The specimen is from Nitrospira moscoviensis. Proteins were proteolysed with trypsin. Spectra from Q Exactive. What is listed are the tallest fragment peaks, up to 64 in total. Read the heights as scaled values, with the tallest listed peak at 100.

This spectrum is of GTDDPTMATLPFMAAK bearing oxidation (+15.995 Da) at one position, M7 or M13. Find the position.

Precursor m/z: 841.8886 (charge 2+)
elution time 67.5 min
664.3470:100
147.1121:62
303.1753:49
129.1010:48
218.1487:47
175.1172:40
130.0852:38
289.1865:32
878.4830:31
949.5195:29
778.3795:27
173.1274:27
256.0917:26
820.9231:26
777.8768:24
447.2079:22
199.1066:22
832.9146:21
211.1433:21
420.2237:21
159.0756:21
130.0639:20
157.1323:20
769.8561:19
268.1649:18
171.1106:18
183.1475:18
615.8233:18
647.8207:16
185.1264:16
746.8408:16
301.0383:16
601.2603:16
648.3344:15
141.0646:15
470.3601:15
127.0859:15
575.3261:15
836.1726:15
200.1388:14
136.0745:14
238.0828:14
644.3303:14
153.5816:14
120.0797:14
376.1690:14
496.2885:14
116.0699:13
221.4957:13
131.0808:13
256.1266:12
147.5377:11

M7 carries the modification: GTDDPTM[Oxidation]ATLPFMAAK. M7, not M13, is consistent with y6 at 664.3470, y8 at 878.4830 and y9 at 949.5195.

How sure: 99%
Annotation:
imm F 120.08
y1-H2O 129.10
y1-NH3 130.09
a2 131.08
b2-H2O 141.06
y1 147.11
b2 159.08
y2-H2O 200.14
y2 218.15
b3-H2O 256.09
y3 289.19
int(PFM) 376.17
y4 420.22
y12²⁺ 647.82
y6 664.35
y8 878.48
y9 949.52